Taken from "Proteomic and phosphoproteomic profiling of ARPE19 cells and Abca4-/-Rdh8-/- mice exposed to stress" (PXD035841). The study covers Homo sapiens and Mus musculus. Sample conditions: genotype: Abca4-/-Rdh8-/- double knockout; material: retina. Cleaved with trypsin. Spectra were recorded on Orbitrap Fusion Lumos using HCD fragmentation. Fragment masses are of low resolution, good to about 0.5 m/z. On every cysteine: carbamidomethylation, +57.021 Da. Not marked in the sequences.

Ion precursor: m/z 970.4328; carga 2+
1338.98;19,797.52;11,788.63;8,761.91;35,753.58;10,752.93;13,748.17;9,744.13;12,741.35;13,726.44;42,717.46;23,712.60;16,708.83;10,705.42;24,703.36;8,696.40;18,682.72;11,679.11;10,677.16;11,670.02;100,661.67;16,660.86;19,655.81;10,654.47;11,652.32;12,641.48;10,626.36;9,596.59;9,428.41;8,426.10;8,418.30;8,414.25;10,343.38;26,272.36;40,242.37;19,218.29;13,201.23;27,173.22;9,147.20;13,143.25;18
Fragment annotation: {"147.20": "y2", "218.29": "y3", "418.30": "y5", "717.46": "y8", "242.37": "b2", "670.02": "b13^2", "726.44": "b14^2", "761.91": "b15^2", "797.52": "b16^2", "201.23": "y3-NH3"}
Candidate: LQNGEHEEAGTGDLAAEAAG, probable
Precursor mass error: -2.3 ppm | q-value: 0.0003 | Taxon: Mus musculus | Measured neutral mass: 1938.851 Da | Order taken from the database: L1-Q2, N3-G12, A19-G20